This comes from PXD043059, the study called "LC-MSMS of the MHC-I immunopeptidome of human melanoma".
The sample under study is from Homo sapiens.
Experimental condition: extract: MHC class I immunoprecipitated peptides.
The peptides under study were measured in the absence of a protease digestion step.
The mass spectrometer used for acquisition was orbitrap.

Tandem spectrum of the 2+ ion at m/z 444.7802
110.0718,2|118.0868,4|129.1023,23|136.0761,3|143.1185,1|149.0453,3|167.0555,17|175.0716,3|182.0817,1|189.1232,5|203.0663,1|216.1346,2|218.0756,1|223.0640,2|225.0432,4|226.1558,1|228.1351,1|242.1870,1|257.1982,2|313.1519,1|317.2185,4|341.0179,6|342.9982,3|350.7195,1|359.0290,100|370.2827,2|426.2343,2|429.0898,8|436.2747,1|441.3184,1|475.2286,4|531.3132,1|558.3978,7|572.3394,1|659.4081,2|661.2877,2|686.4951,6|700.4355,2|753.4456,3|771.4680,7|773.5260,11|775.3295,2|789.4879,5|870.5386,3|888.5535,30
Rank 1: DSKLKKAV [99%]
PTMs: none; Mass error: +2.1 ppm; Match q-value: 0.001; Organism: Homo sapiens; Order not fixed by the main ion series: L4-K5
Assigned peaks: [(118.0868, "y1"), (189.1232, "y2"), (317.2185, "y3"), (558.3978, "y5"), (686.4951, "y6"), (773.5260, "y7"), (203.0663, "b2"), (572.3394, "b5"), (700.4355, "b6"), (350.7195, "b6^2+"), (771.4680, "b7"), (313.1519, "b3-H2O"), (426.2343, "b4-H2O"), (175.0716, "a2"), (888.5535, "parent")]